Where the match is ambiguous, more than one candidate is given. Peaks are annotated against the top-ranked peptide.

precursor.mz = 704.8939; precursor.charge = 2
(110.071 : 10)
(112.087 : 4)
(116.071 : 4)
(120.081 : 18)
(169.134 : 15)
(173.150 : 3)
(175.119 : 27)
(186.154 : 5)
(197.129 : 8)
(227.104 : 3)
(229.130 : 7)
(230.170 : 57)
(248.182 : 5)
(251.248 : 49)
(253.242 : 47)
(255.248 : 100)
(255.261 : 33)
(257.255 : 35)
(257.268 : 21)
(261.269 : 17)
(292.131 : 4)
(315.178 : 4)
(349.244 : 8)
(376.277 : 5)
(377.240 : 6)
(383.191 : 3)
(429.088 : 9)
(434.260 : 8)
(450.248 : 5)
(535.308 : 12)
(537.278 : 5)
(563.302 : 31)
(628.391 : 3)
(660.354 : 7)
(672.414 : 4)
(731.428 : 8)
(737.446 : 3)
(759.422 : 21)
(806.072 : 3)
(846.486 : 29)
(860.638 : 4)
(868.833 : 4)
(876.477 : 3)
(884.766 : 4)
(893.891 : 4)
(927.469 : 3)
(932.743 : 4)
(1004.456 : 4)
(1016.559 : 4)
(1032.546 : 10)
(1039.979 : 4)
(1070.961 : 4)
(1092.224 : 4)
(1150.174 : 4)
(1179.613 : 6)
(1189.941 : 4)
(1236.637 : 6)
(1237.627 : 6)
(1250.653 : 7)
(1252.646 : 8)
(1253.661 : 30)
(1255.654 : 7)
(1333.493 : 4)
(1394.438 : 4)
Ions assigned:
| m/z | ion |
|---|---|
| 175.119 | y1 |
| 450.248 | y4 |
| 537.278 | y5 |
| 846.486 | y8 |
| 1032.546 | y10 |
| 377.240 | b1 |
| 434.260 | b2 |
| 563.302 | b3 |
| 660.354 | b4 |
| 759.422 | b5 |
| 1016.559 | b8 |
| 229.130 | y2-NH3 |
| 731.428 | y7-H2O |
| 349.244 | a1 |
| 535.308 | a3 |
| 292.131 | int. SGF |
| 383.191 | int. GEPV |
| 112.087 | imm(R-NH3) |
| 120.081 | imm(F) |
| 230.170 | cleaved tag |
Best match: (tmt)-FGEPVLSGFAR
Certainty: 99%
Mods: a TMT 6/10/11-plex tag on the N-terminus | Monoisotopic mass: 1407.7713 Da | Precursor error: +1.4 ppm | Matched intensity: 35% | Cleavages seen: 9 of 10 | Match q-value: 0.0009 | Stretches of unproven order: F9-A10

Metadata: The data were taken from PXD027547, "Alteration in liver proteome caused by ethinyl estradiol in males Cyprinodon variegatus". Sampled organism(s): Cyprinodon variegatus. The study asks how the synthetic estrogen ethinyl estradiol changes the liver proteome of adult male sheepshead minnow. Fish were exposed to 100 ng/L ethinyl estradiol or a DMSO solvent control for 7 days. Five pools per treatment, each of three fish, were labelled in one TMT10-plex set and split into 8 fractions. Sample conditions: run type: fraction series; material: liver; sex: male; TMT mix: 5 ethinyl estradiol 100 ng/L pools and 5 solvent control (DMSO) pools; time: 7 days exposure. The protease here was trypsin. The mass spectrometer was LTQ Orbitrap Elite.